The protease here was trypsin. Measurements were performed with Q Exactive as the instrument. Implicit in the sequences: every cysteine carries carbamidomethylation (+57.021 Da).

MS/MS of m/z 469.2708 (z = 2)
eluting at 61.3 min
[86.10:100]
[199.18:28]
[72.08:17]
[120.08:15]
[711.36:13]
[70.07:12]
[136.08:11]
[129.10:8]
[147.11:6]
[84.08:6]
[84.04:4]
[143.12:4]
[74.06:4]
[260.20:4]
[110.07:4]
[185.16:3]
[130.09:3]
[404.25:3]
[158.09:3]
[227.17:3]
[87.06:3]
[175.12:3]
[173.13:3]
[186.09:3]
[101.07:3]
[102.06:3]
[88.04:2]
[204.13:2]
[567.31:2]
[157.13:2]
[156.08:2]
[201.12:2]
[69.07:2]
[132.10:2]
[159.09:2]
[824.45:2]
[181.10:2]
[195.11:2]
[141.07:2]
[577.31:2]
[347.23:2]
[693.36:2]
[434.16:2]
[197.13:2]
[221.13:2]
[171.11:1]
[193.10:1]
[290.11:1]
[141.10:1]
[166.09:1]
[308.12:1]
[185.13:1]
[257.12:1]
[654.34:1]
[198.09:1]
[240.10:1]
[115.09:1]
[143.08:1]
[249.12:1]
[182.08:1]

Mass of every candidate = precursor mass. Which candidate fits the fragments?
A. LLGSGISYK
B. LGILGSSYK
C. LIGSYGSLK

C: LIGSYGSLK. Matches among the b and y ions: 6 for A, 4 for B and 9 for C.

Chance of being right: 99%
Explained peaks:
ion	m/z
K-NH3 immonium	84.08
L/I immonium	86.10
y1-H2O+	129.10
y1-NH3+	130.09
Y immonium	136.08
int(IG-CO)	143.12
y1+	147.11
int(IG)	171.11
int(SL-CO)	173.13
a2+	199.18
int(SL)	201.12
b2+	227.17
y2+	260.20
int(GSY-H2O)	290.11
int(GSY)	308.12
y3+	347.23
y4+	404.25
y5+	567.31
y6+	654.34
y7-H2O+	693.36
y7+	711.36
y8+	824.45